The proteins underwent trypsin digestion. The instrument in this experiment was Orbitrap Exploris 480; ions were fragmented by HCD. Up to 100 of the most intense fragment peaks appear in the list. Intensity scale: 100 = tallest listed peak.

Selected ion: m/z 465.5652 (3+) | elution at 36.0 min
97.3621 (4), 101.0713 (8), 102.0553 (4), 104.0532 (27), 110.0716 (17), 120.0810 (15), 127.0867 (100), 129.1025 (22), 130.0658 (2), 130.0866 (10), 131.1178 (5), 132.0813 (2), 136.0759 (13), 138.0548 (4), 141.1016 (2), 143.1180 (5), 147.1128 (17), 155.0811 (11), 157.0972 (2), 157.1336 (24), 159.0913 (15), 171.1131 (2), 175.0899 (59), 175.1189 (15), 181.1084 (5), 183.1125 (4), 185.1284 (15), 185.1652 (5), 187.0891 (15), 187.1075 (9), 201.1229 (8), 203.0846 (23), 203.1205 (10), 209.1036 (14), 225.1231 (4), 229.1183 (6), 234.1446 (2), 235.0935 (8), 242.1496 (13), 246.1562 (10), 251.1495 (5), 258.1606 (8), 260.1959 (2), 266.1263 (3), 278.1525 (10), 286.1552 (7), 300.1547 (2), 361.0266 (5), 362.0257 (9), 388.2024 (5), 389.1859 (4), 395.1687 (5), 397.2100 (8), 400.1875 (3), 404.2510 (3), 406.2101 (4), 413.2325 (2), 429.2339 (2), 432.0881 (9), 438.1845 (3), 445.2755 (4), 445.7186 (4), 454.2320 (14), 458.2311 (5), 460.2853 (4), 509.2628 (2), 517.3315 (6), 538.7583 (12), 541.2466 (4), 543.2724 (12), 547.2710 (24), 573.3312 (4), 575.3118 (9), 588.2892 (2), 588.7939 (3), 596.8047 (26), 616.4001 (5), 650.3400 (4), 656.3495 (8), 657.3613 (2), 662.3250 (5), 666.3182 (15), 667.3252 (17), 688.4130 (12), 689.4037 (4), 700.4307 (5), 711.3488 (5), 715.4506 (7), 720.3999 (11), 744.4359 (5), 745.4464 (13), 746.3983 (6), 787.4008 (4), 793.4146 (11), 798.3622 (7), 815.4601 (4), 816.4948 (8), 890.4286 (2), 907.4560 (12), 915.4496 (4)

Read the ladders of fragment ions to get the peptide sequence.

A precursor at m/z 465.5652 with charge 3+ means a neutral mass of 1393.674 Da.

y series | from C-terminus | start H2O + H+ (19.018):
y1 147.1128: +128.0950 = K
y2 278.1525: +131.0397 = M
y3 406.2101: +128.0576 = Q
y4 543.2724: +137.0623 = H
y5 656.3495: +113.0771 = L/I
y6 793.4146: +137.0651 = H
y7 907.4560: +114.0414 = N
What is left from the last y ion to MH+: 487.23 = a gap, not read here

What the steps support is [487.23]NHLHQMK; they leave the rest open. Each L may be isoleucine.

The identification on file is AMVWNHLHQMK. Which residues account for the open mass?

AMVW weighs 487.225, for the gap of 487.23.
Calculated mass 1393.675 Da; observed 1393.674 Da.

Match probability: 99%
Annotation: 101.0713 (immonium Q), 104.0532 (immonium M), 110.0716 (immonium H), 129.1025 (y1-H2O), 130.0866 (y1-NH3), 147.1128 (y1), 159.0913 (immonium W), 175.0899 (a2), 203.0846 (b2), 278.1525 (y2), 388.2024 (y3-H2O), 389.1859 (y3-NH3), 397.2100 (y6 2+), 406.2101 (y3), 438.1845 (int WNH), 445.7186 (y7-NH3 2+), 454.2320 (y7 2+), 538.7583 (y8-NH3 2+), 543.2724 (y4), 547.2710 (y8 2+), 588.2892 (y9-NH3 2+), 596.8047 (y9 2+), 656.3495 (y5), 662.3250 (y10 2+), 793.4146 (y6), 890.4286 (y7-NH3), 907.4560 (y7)
Probably co-isolated: LAEVIAVSK, 2+, precursor 465.29. Ions: 185.1284 (b2), 234.1446 (y2), 404.2510 (y4), 517.3315 (y5), 616.4001 (y6), 745.4464 (y7)